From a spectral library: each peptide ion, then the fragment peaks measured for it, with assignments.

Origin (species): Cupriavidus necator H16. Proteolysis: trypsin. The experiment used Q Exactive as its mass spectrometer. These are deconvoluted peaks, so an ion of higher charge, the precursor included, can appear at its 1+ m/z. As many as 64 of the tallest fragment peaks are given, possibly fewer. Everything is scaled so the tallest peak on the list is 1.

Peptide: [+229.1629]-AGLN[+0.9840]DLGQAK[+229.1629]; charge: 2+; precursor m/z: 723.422
101.072	0.08 Imm-Q
110.072	0.13
112.088	0.11
115.088	0.05
120.082	0.09
136.076	0.46
141.103	0.04
143.119	0.11
147.114	0.03
155.126	0.04
156.114	0.04
158.093	0.14
167.094	0.05
169.098	0.04
173.151	0.13
174.077	0.03
175.120	0.48
176.161	0.03
183.089	0.04
186.088	0.07
186.154	0.07
188.161	0.03
202.072	0.05
230.078	0.09
230.171	1.00 tag ion
242.188	0.03
249.161	0.05
271.177	0.11
273.109	0.24
273.214	0.09 a1
288.204	0.05
301.209	0.16 b1
329.239	0.04
358.230	0.09 b2
376.277	0.34 y1
381.281	0.04
434.242	0.05
436.174	0.10
443.320	0.06 a3
447.315	0.13 y2
471.315	0.08 b3
477.326	0.05
575.370	0.04 y3
586.341	0.21 b4
630.339	0.04
632.395	0.16 y4
673.446	0.10
701.369	0.39 b5
745.479	0.22 y5
751.350	0.04
814.451	0.08 b6
860.506	0.17 y6
871.478	0.07 b7
971.542	0.05 a8
975.534	0.07 y7
999.535	0.11 b8
1043.604	0.13
1070.569	0.07 b9
1088.596	0.03
1145.641	0.12 y9
1216.674	0.09
1273.704	0.09
1290.720	0.77
1427.825	0.15
Assignment confidence: confident, 99%

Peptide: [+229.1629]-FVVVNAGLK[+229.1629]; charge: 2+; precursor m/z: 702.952
110.072	0.05
120.082	0.07 Imm-F
136.076	0.06
155.127	0.03
156.124	0.02
158.093	0.02 NA-CO internal
159.093	0.05
167.094	0.02
173.151	0.14
175.120	0.08
186.088	0.02 NA internal
186.154	0.10
221.161	0.02
229.168	0.02
230.171	1.00 tag ion
343.256	0.02
345.198	0.06
349.245	0.15 a1
361.200	0.04
376.277	0.41 y1
377.240	0.42 b1
447.314	0.02
448.246	0.02
448.313	0.09 a2
476.240	0.03
476.309	0.40 b2
489.361	0.11 y2
504.335	0.05
544.367	0.02
546.382	0.21 y3
547.274	0.03
575.377	0.36 b3
577.344	0.02
604.297	0.05
617.420	0.11 y4
646.448	0.02 a4
653.426	0.03
674.444	0.15 b4
688.456	0.03
689.381	0.02
714.433	0.03 y5-NH3
717.382	0.08
730.506	0.03
731.462	0.21 y5
751.360	0.02
752.367	0.04
788.488	0.10 b5
830.459	0.03
830.531	0.19 y6
841.496	0.02
859.525	0.06 b6
901.502	0.02
916.547	0.07 b7
929.599	0.16 y7
1028.668	0.07 y8
1029.640	0.03 b8
1175.717	0.04
1232.732	0.05
1247.653	0.05
1249.621	0.02
1249.755	0.29
1387.876	0.07
1403.781	0.15
1404.886	0.93
Assignment confidence: confident, 99%